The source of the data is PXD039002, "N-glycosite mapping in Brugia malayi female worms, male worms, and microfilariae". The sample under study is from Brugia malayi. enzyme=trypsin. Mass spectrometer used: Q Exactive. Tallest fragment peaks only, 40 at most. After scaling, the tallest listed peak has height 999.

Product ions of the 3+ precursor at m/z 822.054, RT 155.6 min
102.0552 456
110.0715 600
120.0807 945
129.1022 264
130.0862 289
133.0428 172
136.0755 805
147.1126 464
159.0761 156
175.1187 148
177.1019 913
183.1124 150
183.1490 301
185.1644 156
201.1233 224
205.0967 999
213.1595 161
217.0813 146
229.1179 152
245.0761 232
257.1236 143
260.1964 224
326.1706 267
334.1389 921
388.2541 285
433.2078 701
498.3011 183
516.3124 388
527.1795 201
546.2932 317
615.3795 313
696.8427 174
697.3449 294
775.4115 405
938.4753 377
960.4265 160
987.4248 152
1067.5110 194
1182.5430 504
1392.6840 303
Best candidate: GFEVIYM(ox)TDPIDEYC(cam)VQQLK [95%]
Modifications: oxidation on M7 and carbamidomethylation on C15; Share of listed intensity explained: 88%; Cleavages seen: 14 of 19; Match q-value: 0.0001; Order not fixed by the main ion series: G1-F2, Y6-D9, P10-I11
Annotated peaks: 205.0967 (b2), 120.0807 (Imm-F), 334.1389 (b3), 177.1019 (a2), 136.0755 (Imm-Y), 433.2078 (b4), 1182.5430 (y9), 147.1126 (y1), 102.0552 (Imm-E), 775.4115 (y6), 516.3124 (y4), 938.4753 (y7), 546.2932 (b5), 615.3795 (y5), 1392.6840 (y11), 697.3449 (y11 2+ isotope), 130.0862 (y1-NH3), 388.2541 (y3), 326.1706 (internal DPI), 129.1022 (y1-H2O), 245.0761 (internal DE), 201.1233 (internal EV-CO), 260.1964 (y2), 527.1795 (internal YM(ox)TD), 1067.5110 (y8), 498.3011 (y4-H2O), 696.8427 (y11 2+), 133.0428 (Imm-C(cam)), 213.1595 (internal VI), 185.1644 (internal VI-CO), 229.1179 (internal EV), 217.0813 (internal TD), 257.1236 (internal QQ)